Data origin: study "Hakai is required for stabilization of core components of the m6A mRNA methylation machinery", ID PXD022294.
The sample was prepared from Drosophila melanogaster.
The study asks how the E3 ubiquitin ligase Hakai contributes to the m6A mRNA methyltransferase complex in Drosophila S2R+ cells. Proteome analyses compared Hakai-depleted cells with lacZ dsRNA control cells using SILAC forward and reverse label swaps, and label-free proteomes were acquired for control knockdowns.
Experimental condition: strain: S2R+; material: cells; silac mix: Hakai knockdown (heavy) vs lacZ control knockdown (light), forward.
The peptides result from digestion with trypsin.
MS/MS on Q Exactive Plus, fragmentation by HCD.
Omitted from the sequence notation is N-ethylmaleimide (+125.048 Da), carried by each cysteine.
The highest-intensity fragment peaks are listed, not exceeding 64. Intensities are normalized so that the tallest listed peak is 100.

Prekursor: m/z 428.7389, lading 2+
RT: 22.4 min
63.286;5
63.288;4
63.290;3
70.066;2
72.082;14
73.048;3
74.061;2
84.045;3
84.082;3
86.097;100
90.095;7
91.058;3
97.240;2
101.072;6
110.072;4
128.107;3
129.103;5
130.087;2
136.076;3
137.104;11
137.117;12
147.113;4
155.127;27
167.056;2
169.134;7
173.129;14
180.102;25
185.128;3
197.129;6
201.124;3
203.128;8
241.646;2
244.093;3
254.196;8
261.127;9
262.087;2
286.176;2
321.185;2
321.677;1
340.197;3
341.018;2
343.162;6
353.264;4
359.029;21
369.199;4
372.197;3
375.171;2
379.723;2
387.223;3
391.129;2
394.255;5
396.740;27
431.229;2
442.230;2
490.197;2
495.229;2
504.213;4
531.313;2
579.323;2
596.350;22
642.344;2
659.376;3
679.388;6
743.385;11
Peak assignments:
155.127 → y1
254.196 → y2
353.264 → y3
596.350 → y5
743.385 → y6
372.197 → y6++
261.127 → b2
375.171 → b3
504.213 → b4
137.117 → y1-H2O
579.323 → y5-NH3
679.388 → y6-CH4SO
340.197 → y6-CH4SO++
197.129 → b2-CH4SO
396.740 → precursor-CH4SO++
244.093 → internal-NE
262.087 → internal-M[+15.9949]N
343.162 → internal-NEV
391.129 → internal-M[+15.9949]NE
442.230 → internal-NEVV
490.197 → internal-M[+15.9949]NEV
72.082 → Imm-V
84.045 → Imm-E-H2O
86.097 → Imm-L/I
Assignment: LM[+15.9949]NEVVK[+8.0142] (0.99)
Modified residues: oxidation on M2 and a heavy SILAC label on K7 | Error: +2.0 ppm | Intensity explained: 60% | Cleavages seen: 6 of 6 | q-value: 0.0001 | Taxon: Drosophila melanogaster | Residues the ladder does not order: none